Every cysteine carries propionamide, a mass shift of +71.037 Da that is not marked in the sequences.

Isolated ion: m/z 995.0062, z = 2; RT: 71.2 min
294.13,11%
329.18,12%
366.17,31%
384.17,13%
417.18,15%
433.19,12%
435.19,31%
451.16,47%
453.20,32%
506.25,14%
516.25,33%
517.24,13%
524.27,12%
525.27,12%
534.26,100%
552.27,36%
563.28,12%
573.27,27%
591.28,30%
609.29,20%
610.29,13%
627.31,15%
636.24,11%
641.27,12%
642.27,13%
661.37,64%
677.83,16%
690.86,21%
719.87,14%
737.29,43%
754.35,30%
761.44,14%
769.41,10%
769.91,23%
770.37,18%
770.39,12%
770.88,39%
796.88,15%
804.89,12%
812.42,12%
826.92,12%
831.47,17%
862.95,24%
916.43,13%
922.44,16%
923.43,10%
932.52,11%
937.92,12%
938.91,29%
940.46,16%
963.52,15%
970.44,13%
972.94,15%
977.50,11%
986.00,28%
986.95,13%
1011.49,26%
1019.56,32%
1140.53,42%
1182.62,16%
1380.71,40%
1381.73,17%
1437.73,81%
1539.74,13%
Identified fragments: 661.37: y5; 831.47: y7; 932.52: y8; 1019.56: y9; 1182.62: y10; 1380.71: y12; 690.86: y12(2+); 1437.73: y13; 812.42: y15(2+); 862.95: y16(2+); 366.17: b3; 453.20: b4; 552.27: b5; 609.29: b6; 970.44: b9; 435.19: b4-H2O; 534.26: b5-H2O; 591.28: b6-H2O; 1140.53: b11-H2O; 986.00: precursor-H2O(2+)
Sequences that fit: {"TYTSVGPTYSTAVLNCLK": "confident, 99%"}
PTMs: only the fixed ones
Elemental formula: C88H141N21O29S
Calculated monoisotopic mass: 1987.9925 Da
Matched intensity: 47%
Cleavages seen: 10 of 17
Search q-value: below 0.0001
Protein match: Dual specificity calcium/calmodulin-dependent 3',5'-cyclic nucleotide phosphodiesterase 1B (PDE1B, Q01064)
Protein's organism: Homo sapiens
Measured neutral mass: 1987.998 Da

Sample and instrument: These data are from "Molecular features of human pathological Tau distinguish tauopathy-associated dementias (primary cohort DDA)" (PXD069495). Sample source (organism): Homo sapiens. The sample: material: cerebral cortex; clinical group: chronic traumatic encephalopathy; extract: sarkosyl-insoluble fraction. Proteins were digested with trypsin. Analysis was carried out on timsTOF Pro.